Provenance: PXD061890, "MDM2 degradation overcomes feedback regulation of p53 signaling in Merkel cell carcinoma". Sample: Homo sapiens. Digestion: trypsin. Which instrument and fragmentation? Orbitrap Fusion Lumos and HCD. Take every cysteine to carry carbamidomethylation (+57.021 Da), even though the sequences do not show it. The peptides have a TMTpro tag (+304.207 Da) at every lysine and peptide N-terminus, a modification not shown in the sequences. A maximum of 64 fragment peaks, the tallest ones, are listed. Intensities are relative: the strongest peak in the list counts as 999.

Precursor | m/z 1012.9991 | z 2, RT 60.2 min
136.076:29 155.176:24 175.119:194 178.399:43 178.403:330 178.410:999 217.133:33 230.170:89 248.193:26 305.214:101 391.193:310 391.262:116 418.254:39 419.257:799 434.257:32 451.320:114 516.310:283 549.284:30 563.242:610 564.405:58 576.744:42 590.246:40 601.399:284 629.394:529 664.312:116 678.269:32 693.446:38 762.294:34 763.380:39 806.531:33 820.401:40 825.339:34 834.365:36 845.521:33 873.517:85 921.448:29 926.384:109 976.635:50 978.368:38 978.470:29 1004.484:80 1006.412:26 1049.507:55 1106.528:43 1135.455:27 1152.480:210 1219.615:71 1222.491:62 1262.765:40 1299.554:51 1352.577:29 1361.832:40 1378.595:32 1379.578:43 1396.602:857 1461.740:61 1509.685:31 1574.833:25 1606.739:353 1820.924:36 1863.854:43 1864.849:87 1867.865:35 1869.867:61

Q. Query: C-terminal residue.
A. That is arginine (R).

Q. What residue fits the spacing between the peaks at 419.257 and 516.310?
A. The separation is 97.053, consistent with proline (P) at residue mass 97.053.

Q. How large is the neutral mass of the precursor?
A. Applying (m/z − 1.00728) × 2 yields 2023.984 Da.

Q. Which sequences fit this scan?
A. NPIPFPETFDGDTDR, probability 99%

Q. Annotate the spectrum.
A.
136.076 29 ?
155.176 24 ?
175.119 194 y1
178.399 43 ?
178.403 330 ?
178.410 999 ?
217.133 33 ?
230.170 89 ?
248.193 26 ?
305.214 101 cleaved tag
391.193 310 y3
391.262 116 a1
418.254 39 ?
419.257 799 b1
434.257 32 ?
451.320 114 ?
516.310 283 b2
549.284 30 ?
563.242 610 y5
564.405 58 ?
576.744 42 y10^2
590.246 40 int PETFD
601.399 284 a3
629.394 529 b3
664.312 116 ?
678.269 32 y6
693.446 38 ?
762.294 34 ?
763.380 39 ?
806.531 33 ?
820.401 40 ?
825.339 34 y7
834.365 36 ?
845.521 33 a5
873.517 85 b5
921.448 29 ?
926.384 109 y8
976.635 50 ?
978.368 38 ?
978.470 29 ?
1004.484 80 prec-NH3^2
1006.412 26 ?
1049.507 55 ?
1106.528 43 ?
1135.455 27 y10-NH3
1152.480 210 y10
1219.615 71 ?
1222.491 62 ?
1262.765 40 ?
1299.554 51 y11
1352.577 29 ?
1361.832 40 ?
1378.595 32 y12-H2O
1379.578 43 y12-NH3
1396.602 857 y12
1461.740 61 ?
1509.685 31 y13
1574.833 25 ?
1606.739 353 y14
1820.924 36 ?
1863.854 43 ?
1864.849 87 ?
1867.865 35 ?
1869.867 61 ?